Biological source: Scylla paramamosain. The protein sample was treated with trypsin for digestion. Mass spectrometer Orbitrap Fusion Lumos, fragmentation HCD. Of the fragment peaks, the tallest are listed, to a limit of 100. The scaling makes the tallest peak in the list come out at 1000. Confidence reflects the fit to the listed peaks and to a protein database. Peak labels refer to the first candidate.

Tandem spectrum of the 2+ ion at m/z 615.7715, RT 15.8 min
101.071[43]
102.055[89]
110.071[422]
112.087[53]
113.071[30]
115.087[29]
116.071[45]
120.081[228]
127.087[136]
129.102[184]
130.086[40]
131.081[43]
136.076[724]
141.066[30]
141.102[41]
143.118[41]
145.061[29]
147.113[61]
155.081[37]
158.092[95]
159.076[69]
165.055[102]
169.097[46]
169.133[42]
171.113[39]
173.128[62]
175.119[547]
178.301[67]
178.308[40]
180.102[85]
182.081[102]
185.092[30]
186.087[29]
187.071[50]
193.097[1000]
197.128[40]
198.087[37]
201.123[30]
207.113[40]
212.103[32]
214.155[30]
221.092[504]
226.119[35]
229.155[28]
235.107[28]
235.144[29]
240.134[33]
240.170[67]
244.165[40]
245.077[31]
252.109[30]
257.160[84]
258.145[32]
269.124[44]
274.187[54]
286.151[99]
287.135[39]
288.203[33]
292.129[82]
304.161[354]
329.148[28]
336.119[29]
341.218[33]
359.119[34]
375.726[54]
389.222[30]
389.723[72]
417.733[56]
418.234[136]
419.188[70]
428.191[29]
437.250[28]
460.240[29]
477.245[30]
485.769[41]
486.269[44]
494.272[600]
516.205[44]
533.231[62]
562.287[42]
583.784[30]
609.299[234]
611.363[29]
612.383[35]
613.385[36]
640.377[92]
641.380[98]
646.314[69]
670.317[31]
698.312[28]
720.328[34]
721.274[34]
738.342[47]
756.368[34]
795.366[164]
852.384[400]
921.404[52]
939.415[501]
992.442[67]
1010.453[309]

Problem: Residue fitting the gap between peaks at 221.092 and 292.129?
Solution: Subtraction gives 71.037, which matches the residue mass of alanine (A) (71.037).

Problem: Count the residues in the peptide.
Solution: 12 residues.

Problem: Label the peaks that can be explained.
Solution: a2+ (193.097), imm Y (136.076), y4+ (494.272), y1+ (175.119), b2+ (221.092), y9+ (939.415), y8+ (852.384), y10+ (1010.453), y5+ (609.299), y7+ (795.366), y1-NH3+ (158.092), imm E (102.055), y2-NH3+ (257.160), b3+ (292.129), int. AS (159.076), y10-H2O+ (992.442), y2+ (274.187), imm R-NH3 (112.087), y9-H2O+ (921.404), int. GE (187.071), y6+ (738.342), int. AS-CO (131.081), int. YA-CO (207.113), int. GGED (359.119), y6-H2O+ (720.328), int. ED (245.077), y4-NH3+ (477.245), int. AS-H2O (141.066), int. SG (145.061), int. DGY (336.119), int. YA (235.107), y3+ (437.250)

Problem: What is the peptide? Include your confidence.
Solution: GYASGGEDGYVR (99%)